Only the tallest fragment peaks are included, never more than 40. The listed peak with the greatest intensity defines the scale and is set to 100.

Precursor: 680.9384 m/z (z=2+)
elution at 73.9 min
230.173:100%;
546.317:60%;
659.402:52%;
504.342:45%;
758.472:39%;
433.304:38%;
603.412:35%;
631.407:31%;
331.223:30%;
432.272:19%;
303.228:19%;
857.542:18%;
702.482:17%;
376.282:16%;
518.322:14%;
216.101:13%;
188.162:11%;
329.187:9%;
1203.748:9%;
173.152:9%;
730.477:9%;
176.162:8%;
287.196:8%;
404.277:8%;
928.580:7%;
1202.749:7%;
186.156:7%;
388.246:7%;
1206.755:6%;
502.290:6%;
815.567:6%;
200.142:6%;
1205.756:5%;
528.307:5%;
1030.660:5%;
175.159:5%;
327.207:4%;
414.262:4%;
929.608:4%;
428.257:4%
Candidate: [+229.1629]-TTNLVVAGK[+229.1629]
Reliability: near certain, 99%
Calculated monoisotopic mass: 1359.8491 Da
Bonds covered: 8 of 8
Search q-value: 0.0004
Protein match: Adenosylhomocysteinase (ahcY, B8G010)
Residues: 211-219
Order not fixed by the main ion series: none
Fragment matches:
376.282	y1
433.304	y2
504.342	y3
603.412	y4
702.482	y5
815.567	y6
929.608	y7
1030.660	y8
331.223	b1
432.272	b2
546.317	b3
659.402	b4
758.472	b5
857.542	b6
928.580	b7
414.262	b2-H2O
528.307	b3-H2O
303.228	a1
404.277	a2
518.322	a3
631.407	a4
730.477	a5
216.101	int. TN
327.207	int. NLV
329.187	int. TNL
428.257	int. TNLV
230.173	intact tag

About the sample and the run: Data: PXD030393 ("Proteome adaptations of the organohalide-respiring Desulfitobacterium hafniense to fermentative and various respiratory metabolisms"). Derived from Desulfitobacterium hafniense DCB-2. Sample conditions: strain: DCB-2; material: cells; extract: OFF-Gel peptide fraction; fraction: 12. The peptides come from proteins digested with trypsin. The instrument in this experiment was Orbitrap Fusion Lumos; ions were fragmented by HCD.